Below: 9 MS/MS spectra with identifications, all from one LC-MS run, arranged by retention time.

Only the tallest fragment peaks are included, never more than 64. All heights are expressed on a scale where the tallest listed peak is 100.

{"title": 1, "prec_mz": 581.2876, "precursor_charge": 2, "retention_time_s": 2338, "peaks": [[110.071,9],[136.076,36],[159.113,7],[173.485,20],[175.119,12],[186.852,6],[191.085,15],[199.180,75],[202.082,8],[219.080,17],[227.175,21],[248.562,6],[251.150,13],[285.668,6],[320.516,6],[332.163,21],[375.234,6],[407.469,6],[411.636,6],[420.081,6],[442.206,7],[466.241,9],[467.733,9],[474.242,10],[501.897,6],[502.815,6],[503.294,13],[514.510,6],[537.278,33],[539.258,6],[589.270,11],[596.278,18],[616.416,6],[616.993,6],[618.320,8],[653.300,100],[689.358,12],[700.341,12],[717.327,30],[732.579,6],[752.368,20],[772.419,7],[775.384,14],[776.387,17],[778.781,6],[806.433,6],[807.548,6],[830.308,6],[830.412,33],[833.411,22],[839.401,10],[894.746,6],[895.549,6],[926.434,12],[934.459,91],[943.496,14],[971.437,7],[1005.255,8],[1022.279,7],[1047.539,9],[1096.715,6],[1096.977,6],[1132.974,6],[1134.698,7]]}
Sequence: M(+15.99)ALLQDANNR - 99%
Formula: C46H80N16O17S
Explained intensity: 17%
Peak identities: [(175.119, "y1"), (191.085, "a2"), (219.080, "b2"), (332.163, "b3"), (474.242, "y4"), (589.270, "y5"), (717.327, "y6"), (830.412, "y7"), (943.496, "y8")]
Apparently also in the isolation window: HLSQAYNSSVGGYNSR (3+, m/z 580.61): b2 251.150, b4 466.241, b5 537.278, y4 539.258, y5 596.278, y6 653.300, b6 700.341, y7 752.368, y8 839.401, y9 926.434

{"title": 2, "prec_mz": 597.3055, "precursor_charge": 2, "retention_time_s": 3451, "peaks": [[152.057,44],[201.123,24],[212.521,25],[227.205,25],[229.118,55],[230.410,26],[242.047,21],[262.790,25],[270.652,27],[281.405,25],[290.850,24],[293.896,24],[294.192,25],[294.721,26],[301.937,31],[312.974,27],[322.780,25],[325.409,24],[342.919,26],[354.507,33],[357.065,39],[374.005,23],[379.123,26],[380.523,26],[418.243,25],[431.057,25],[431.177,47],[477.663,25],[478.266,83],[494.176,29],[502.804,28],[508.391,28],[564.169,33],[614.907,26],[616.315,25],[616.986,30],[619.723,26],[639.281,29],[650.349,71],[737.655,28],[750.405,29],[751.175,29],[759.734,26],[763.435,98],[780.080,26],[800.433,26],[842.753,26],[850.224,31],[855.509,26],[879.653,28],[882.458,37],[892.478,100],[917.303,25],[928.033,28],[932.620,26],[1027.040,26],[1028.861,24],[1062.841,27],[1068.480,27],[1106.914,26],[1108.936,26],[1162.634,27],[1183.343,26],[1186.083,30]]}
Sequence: SDVELATPYAK - 90%
Formula: C53H84N12O19
Explained intensity: 21%
Peak identities: [(201.123, "y2-17"), (431.177, "b4"), (478.266, "y4"), (650.349, "y6"), (763.435, "y7"), (892.478, "y8")]

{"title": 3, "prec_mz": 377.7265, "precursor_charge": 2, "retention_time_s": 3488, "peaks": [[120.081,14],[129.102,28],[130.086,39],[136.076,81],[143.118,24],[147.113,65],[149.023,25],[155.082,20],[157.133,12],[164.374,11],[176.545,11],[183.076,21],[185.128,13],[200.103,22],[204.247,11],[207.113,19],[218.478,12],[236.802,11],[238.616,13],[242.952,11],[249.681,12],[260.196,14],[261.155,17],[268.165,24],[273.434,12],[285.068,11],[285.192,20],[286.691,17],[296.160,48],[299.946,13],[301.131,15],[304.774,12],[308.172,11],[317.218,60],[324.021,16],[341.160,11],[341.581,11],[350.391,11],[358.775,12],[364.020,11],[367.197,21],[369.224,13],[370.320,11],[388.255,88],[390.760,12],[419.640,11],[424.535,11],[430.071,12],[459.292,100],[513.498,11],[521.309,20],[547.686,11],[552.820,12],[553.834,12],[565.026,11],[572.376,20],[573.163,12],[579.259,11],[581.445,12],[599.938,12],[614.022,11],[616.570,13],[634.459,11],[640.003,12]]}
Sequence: (-17.03)-QALAAGIK - 99%
Formula: C34H59N9O10
Explained intensity: 47%
Peak identities: [(129.102, "y1-18"), (130.086, "y1-17"), (147.113, "y1"), (155.082, "a2"), (157.133, "int(AL-28)"), (183.076, "b2"), (185.128, "int(AL)"), (200.103, "int(AAG)"), (260.196, "y2"), (268.165, "a3"), (286.691, "y6^2+"), (296.160, "b3"), (317.218, "y3"), (367.197, "b4"), (388.255, "y4"), (459.292, "y5"), (572.376, "y6")]

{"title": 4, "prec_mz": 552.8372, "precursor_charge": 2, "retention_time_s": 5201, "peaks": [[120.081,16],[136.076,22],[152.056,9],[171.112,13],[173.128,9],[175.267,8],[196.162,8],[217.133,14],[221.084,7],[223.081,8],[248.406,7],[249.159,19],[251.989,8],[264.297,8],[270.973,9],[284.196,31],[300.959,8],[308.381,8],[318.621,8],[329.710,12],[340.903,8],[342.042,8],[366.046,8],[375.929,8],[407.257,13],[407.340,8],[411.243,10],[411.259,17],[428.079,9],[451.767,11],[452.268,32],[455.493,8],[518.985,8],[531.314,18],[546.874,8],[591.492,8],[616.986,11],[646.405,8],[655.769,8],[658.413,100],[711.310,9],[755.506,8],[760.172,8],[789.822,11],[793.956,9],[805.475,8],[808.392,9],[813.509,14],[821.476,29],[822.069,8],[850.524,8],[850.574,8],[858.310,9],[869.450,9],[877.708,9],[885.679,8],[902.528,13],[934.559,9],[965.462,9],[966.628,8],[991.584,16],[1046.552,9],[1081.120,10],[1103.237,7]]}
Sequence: LGLYPTLVTK - 90%
Formula: C53H89N11O14
Explained intensity: 33%
Peak identities: [(136.076, "Y immonium"), (171.112, "b2"), (284.196, "b3"), (329.710, "y6^2+"), (411.243, "y7^2+"), (411.259, "int(PTLV)"), (658.413, "y6"), (821.476, "y7"), (934.559, "y8"), (991.584, "y9")]

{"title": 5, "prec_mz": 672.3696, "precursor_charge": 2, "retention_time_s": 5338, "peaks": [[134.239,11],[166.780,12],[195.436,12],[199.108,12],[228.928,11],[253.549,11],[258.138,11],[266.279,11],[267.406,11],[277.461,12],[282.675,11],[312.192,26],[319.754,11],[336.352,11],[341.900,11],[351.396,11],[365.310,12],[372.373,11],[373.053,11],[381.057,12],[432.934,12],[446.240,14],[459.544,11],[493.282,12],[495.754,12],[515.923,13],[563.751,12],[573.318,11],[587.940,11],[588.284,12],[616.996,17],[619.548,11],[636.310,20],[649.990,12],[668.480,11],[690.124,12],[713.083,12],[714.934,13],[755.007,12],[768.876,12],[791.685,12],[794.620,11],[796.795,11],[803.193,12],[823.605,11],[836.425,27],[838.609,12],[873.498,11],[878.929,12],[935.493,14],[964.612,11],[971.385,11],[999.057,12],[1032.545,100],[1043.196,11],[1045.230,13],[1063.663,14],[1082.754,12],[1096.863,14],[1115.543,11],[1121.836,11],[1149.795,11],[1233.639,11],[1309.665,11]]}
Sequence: TPLPVTVFQEGR - 90%
Formula: C61H98N16O18
Explained intensity: 24%
Peak identities: [(199.108, "b2"), (312.192, "b3"), (573.318, "y10^2+"), (636.310, "y5"), (836.425, "y7"), (935.493, "y8"), (1032.545, "y9")]

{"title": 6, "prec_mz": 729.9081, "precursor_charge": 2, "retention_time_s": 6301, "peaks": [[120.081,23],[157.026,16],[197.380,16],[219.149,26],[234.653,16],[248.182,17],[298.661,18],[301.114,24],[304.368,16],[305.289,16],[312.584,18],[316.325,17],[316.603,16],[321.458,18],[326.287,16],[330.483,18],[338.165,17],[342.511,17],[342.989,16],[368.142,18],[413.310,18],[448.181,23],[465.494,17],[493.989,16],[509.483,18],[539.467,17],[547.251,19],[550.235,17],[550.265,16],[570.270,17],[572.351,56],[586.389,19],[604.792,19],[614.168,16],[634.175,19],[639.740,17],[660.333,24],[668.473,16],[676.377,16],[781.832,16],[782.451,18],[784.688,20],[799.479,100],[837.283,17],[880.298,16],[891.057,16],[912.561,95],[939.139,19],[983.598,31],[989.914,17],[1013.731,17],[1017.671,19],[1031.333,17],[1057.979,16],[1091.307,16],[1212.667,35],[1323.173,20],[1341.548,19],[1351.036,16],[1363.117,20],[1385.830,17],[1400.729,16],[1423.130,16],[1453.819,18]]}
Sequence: VFDNAINIAIAAAR - 90%
Formula: C65H107N19O19
Explained intensity: 35%
Peak identities: [(120.081, "F immonium"), (219.149, "a2"), (301.114, "int(DNA)"), (448.181, "int(FDNA)"), (547.251, "b5"), (572.351, "y6"), (660.333, "b6"), (782.451, "y8-17"), (799.479, "y8"), (912.561, "y9"), (983.598, "y10"), (1212.667, "y12")]

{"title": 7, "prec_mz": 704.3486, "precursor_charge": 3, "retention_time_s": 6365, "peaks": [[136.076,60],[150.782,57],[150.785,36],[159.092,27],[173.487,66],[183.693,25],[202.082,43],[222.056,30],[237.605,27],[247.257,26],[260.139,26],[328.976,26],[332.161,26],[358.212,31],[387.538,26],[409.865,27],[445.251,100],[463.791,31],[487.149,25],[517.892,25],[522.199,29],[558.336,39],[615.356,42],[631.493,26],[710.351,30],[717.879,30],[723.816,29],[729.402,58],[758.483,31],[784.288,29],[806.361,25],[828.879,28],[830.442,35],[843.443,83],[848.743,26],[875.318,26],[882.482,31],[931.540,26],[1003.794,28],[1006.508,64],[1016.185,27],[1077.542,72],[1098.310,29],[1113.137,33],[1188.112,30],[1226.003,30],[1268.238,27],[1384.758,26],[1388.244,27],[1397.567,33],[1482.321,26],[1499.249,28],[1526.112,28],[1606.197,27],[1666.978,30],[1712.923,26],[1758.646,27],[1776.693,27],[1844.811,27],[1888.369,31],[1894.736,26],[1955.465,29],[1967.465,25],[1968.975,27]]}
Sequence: SNTWTSPFLAYNNGLGGGVR - 90%
Formula: C94H139N27O29
Explained intensity: 31%
Peak identities: [(136.076, "Y immonium"), (159.092, "W immonium"), (202.082, "b2"), (332.161, "int(SPF)"), (358.212, "int(PFL)"), (445.251, "y5"), (558.336, "y6"), (615.356, "y7"), (717.879, "y14^2+"), (729.402, "y8"), (843.443, "y9"), (1006.508, "y10"), (1077.542, "y11")]

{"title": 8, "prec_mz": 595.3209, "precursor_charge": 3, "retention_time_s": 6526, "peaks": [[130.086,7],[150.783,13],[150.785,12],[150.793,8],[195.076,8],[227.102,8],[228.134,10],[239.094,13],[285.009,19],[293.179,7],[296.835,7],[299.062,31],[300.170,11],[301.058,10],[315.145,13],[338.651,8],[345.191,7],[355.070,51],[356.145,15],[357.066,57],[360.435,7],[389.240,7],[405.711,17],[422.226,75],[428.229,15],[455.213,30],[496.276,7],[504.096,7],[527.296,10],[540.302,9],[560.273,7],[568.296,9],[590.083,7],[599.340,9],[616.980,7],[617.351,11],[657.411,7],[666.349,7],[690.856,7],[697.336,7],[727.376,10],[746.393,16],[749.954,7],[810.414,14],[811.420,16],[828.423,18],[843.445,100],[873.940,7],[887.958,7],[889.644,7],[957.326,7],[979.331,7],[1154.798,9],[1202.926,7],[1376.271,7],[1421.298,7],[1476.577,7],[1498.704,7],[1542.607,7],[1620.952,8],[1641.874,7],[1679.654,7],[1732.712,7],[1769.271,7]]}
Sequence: IWQVAETLPEEVLEK - 99%
Formula: C82H130N18O26
Explained intensity: 41%
Peak identities: [(130.086, "y1-17"), (300.170, "b2"), (356.145, "int(PEE)"), (389.240, "y3"), (422.226, "y7^2+"), (428.229, "b3"), (455.213, "int(PEEV)"), (527.296, "b4"), (568.296, "int(PEEVL)"), (599.340, "y5-18"), (617.351, "y5"), (697.336, "int(PEEVLE)"), (727.376, "b6"), (746.393, "y6"), (810.414, "b7-18"), (828.423, "b7"), (843.445, "y7")]

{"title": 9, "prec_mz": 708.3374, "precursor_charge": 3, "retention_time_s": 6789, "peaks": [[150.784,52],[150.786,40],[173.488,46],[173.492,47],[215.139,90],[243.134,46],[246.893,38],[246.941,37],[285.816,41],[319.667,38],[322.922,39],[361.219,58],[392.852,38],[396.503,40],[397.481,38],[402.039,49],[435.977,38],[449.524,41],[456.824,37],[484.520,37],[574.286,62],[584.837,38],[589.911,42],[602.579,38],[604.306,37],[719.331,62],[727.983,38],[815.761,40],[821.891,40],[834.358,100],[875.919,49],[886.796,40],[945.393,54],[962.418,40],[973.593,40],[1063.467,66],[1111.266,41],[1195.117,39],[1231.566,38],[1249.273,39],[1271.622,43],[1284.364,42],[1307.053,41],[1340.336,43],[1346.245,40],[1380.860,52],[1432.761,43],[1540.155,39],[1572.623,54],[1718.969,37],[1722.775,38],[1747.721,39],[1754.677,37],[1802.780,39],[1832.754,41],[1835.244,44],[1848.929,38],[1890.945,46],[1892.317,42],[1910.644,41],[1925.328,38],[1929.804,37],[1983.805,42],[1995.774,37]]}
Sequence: ELMPLFTDLTQDDQDSVR - 90%
Formula: C90H143N23O34S
Explained intensity: 22%
Peak identities: [(215.139, "a2"), (243.134, "b2"), (361.219, "y3"), (574.286, "int(PLFTD)"), (604.306, "y5"), (719.331, "y6"), (834.358, "y7"), (945.393, "y8-17"), (962.418, "y8"), (1063.467, "y9")]

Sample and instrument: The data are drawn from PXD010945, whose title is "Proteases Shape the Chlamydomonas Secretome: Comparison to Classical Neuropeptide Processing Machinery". The origin of the sample is Chlamydomonas reinhardtii. The protein sample was treated with trypsin for digestion. These spectra were measured on Orbitrap Fusion.